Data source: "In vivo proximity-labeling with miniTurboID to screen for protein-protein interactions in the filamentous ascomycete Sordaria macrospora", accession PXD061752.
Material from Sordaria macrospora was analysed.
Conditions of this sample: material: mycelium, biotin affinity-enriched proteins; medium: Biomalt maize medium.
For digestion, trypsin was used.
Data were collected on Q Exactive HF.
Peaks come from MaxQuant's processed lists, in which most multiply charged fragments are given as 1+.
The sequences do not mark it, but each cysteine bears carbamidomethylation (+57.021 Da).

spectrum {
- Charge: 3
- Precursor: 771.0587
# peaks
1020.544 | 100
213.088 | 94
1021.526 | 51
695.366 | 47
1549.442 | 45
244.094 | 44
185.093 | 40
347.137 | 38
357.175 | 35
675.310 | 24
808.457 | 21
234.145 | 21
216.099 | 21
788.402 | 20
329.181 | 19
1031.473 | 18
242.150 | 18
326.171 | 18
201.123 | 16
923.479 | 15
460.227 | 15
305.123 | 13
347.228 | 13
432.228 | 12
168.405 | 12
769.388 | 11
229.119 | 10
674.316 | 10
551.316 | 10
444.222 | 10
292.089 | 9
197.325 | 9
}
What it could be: {"MSQISQIQDLFPDLGSGFISK": 0.99}
Chemical formula: C103H163N25O33S; Bond coverage: 12 of 20; Protein match: CUE domain-containing protein (SMACR_05896, A0A8S8ZTY3); Residues: 345-365; Taxon: Sordaria macrospora; Neutral mass: 2310.154 Da; Order not fixed by the main ion series: M1-Q3, S5-Q6, Q8-D9, L10-F11, G15-S16, G17-F18, S20-K21
Assigned peaks: 185.093 -> int(PD-28); 201.123 -> int(IS); 213.088 -> int(PD); 216.099 -> int(SQ); 229.119 -> int(DL); 234.145 -> y2; 242.150 -> int(QI); 244.094 -> int(QD); 326.171 -> int(PDL); 329.181 -> int(SQI); 347.137 -> b3; 347.228 -> y3; 357.175 -> int(IQD); 432.228 -> a4; 460.227 -> b4; 551.316 -> y5; 675.310 -> b6; 695.366 -> y7; 788.402 -> b7; 808.457 -> y8; 923.479 -> y9; 1020.544 -> y10; 1031.473 -> b9